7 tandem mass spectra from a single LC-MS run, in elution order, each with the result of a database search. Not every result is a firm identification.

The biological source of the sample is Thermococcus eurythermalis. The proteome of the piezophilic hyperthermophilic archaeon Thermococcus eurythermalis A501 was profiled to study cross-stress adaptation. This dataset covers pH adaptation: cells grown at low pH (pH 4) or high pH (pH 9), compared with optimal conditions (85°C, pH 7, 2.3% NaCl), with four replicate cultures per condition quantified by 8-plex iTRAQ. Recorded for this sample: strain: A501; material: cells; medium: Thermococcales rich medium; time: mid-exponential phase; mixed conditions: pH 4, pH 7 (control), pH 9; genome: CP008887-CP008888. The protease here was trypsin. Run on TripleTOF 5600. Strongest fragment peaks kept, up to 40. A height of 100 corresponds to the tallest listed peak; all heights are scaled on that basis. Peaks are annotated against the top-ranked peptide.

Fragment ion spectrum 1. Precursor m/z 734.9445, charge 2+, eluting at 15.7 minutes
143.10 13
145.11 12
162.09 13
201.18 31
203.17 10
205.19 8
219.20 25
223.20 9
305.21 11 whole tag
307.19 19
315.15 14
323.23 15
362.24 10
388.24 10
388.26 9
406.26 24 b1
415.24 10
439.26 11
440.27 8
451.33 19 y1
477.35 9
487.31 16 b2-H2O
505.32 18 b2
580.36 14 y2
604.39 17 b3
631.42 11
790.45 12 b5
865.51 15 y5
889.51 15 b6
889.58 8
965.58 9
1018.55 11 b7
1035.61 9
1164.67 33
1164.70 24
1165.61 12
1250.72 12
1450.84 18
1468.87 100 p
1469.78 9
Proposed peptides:
* (itraq8)-TVVEGVEK(itraq8): 0.99
Monoisotopic mass: 1467.8758 Da | Source protein: S-layer protein (TEU_07190, A0A097QUH3) | Location: 266-273 | Neutral mass: 1467.874 Da

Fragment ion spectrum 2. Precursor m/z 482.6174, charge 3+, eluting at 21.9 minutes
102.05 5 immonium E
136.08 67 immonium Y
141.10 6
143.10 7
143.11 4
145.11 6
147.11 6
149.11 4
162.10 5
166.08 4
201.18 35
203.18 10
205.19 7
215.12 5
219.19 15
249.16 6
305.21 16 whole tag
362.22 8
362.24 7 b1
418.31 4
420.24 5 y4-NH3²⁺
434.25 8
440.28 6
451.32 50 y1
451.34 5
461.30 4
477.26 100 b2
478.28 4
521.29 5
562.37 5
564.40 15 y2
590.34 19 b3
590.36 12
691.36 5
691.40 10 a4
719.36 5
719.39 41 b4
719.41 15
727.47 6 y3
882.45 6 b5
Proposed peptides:
* (itraq8)-GDLEYLK(itraq8): 0.95
Monoisotopic mass: 1444.8387 Da | Source protein: Tubulin-like protein CetZ (cetZ, A0A097QSU1) | Location: 34-40 | Neutral mass: 1444.830 Da

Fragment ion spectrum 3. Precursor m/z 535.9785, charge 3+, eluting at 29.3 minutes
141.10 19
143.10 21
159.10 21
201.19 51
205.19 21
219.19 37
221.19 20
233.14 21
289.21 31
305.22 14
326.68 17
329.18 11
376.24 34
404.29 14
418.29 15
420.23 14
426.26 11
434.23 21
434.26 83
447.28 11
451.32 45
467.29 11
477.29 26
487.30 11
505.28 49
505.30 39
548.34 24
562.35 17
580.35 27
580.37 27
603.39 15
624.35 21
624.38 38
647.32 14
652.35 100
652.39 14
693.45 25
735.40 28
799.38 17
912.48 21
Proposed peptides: unassigned
Neutral mass: 1604.914 Da

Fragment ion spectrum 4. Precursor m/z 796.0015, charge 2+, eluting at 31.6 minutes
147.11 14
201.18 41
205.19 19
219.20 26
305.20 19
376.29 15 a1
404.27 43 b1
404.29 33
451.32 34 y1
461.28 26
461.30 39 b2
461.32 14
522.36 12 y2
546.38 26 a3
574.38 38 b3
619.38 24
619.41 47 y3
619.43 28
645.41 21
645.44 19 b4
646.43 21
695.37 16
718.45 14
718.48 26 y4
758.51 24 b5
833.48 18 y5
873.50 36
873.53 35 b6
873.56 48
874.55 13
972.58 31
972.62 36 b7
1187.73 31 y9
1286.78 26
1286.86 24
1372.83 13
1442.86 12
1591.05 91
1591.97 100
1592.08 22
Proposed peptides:
* (itraq8)-VGLALDVPAK(itraq8): 0.99
Monoisotopic mass: 1589.9966 Da | Source protein: DUF2666 domain-containing protein (TEU_09680, A0A097QVS5) | Location: 244-253 | Neutral mass: 1589.988 Da

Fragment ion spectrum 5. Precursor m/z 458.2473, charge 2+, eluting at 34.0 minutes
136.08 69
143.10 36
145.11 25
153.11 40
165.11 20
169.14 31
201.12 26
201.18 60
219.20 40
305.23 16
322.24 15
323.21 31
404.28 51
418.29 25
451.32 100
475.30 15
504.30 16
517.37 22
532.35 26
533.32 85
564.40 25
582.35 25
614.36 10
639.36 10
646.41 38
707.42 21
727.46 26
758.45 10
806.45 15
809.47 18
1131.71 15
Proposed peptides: no reliable match
Neutral mass: 914.480 Da

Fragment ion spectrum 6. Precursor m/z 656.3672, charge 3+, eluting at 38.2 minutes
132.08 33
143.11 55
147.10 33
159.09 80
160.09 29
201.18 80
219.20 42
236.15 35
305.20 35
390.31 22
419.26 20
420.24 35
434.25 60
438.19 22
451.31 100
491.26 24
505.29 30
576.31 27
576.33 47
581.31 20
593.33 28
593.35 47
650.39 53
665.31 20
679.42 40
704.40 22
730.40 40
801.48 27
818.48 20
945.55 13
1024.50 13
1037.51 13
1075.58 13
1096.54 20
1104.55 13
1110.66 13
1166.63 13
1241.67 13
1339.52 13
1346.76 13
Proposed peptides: unassigned
Neutral mass: 1966.080 Da

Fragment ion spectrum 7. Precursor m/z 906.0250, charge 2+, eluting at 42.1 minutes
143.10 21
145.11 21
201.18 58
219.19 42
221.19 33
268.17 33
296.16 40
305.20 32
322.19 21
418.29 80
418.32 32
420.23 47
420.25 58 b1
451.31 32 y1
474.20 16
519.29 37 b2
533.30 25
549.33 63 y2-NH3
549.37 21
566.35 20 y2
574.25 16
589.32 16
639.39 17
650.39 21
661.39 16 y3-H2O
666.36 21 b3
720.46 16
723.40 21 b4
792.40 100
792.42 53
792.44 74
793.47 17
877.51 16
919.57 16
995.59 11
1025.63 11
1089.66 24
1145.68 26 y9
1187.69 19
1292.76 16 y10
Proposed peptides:
* (itraq8)-DVFGPAGALIDK(itraq8): 0.99
Monoisotopic mass: 1810.0450 Da | Source protein: Hydroxide adenosyltransferase (TEU_11530, A0A097QWP5) | Location: 130-141 | Neutral mass: 1810.035 Da